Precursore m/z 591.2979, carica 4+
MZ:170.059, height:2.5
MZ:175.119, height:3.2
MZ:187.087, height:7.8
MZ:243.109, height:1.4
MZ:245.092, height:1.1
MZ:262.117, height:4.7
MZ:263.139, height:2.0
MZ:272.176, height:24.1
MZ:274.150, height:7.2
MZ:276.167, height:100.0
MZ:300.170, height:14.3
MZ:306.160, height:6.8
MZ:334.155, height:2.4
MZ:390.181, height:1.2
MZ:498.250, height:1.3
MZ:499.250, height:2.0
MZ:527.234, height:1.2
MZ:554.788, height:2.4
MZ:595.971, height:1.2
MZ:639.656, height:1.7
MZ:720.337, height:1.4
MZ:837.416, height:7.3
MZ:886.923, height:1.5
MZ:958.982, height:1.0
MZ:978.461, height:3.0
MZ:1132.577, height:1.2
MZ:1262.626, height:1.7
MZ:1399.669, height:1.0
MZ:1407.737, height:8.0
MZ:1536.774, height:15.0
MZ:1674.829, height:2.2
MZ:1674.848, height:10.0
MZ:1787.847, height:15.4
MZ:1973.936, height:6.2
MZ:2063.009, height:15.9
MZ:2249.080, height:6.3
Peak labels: y2 (276.167), a2 (272.176), y17 (2063.009), y13 (1536.774), b2 (300.170), y12 (1407.737), y14 2+ (837.416), y4 2+ (274.150), int. WF-CO (306.160), y18 (2249.080), int. FN (262.117), y1 (175.119), y8-NH3 (978.461), y9 2+ (554.788), int. WF (334.155), int. NQ (243.109), y8 2+ (498.250), int. FNQH (527.234)
Top hit: IWFNQHEGNKISVFDRDTR (99%)
Molecular formula: C105H156N32O31
Theoretical neutral mass: 2361.1614 Da
Explained intensity: 79%
Species: Nitrososphaera viennensis
Neutral mass: 2361.162 Da
Residues whose order the peaks leave open: F3-Q5, G8-K10, S12-D15, R16-D17

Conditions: Biological source: Nitrososphaera viennensis EN76. Experimental condition: strain: EN76; material: cells; treatment: copper limitation (TETA chelator); time: 13 days; extract: TRIzol protein extract. Proteins were subjected to digestion with trypsin. Recorded on Q Exactive Plus. Where isotope peaks gave a fragment's charge, it was converted to its singly charged m/z.